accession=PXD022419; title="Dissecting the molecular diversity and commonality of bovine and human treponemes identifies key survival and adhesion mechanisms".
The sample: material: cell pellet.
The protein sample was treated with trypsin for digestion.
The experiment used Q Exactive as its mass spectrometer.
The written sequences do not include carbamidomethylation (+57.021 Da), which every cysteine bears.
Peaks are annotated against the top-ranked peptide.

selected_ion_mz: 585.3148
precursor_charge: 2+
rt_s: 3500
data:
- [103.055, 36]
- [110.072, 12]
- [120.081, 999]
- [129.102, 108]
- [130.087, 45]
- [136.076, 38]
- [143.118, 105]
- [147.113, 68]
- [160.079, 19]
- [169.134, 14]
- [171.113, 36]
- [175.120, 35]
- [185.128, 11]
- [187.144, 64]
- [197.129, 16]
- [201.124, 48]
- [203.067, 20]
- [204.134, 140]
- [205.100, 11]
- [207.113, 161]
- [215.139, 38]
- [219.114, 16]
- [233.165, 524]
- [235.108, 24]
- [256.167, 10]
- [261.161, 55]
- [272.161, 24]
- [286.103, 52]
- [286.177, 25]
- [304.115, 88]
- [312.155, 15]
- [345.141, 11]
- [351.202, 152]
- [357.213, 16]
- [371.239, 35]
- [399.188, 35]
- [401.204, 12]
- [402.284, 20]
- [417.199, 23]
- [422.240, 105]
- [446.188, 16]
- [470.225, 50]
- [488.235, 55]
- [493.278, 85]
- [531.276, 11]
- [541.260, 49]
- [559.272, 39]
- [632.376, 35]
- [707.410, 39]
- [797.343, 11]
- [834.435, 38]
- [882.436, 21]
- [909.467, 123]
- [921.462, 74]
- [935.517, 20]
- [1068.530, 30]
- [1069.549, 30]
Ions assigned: 147.113 (y1) | 204.134 (y2) | 351.202 (y3) | 422.240 (y4) | 493.278 (y5) | 707.410 (y7) | 909.467 (y9) | 261.161 (b2) | 129.102 (y1-H2O) | 130.087 (y1-NH3) | 233.165 (a2) | 185.128 (LA internal) | 187.144 (TL-CO internal) | 197.129 (TL-H2O internal) | 201.124 (IS internal) | 203.067 (SD internal) | 215.139 (TL internal) | 219.114 (AF internal) | 256.167 (LAA internal) | 286.103 (SDT-H2O internal) | 286.177 (TLA internal) | 304.115 (SDT internal) | 357.213 (TLAA internal) | 401.204 (DTLA internal) | 417.199 (ISDT internal) | 120.081 (Imm-F)
Putative IDs:
1) FISDTLAAFGK (confidence 99%)
Cleavages seen: 7 of 10 | Protein match: CheR methyltransferase, SAM binding domain protein (cheR, A0A0B7GXL6) | Residues: 208-218 | Observed mass: 1168.615 Da